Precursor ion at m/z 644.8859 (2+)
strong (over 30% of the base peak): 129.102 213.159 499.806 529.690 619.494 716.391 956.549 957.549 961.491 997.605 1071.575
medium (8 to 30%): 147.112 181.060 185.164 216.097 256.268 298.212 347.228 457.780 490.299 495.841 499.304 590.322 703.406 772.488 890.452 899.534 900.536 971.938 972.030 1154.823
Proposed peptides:
- KYPQTGQLLLK	probable, 90%
Modified residues: none
Elemental formula: C60H101N15O16
Calculated monoisotopic mass: 1287.7551 Da
Mass error: +1.7 ppm
Matched intensity: 28%
Bonds covered: 4 of 10
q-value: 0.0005
Order not fixed by the main ion series: K1-Y2, T5-L10
Fragment matches:
ion	m/z
y1	147.112
y7	772.488
y8	900.536
y9	997.605
y9++	499.304
y1-H2O	129.102
y9-H2O++	490.299
Likely also present: SQDGPVLQSLSR, charge 2, m/z 643.84; its peaks: b2 216.097, y5 590.322, y6 703.406, y8 899.534, y9 956.549, y10 1071.575

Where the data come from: Sample source (organism): Spironucleus salmonicida. Native anti-HA co-immunoprecipitation from wild-type and HA-CHC transgenic S. salmonicida trophozoites without cross-linking; SDS-PAGE, Instant blue staining, in-gel trypsin digestion; label-free LC-MS/MS on Orbitrap Fusion Lumos; Scaffold spectral-count filtering. The digesting enzyme was trypsin. Analysis was carried out on Orbitrap Fusion Lumos.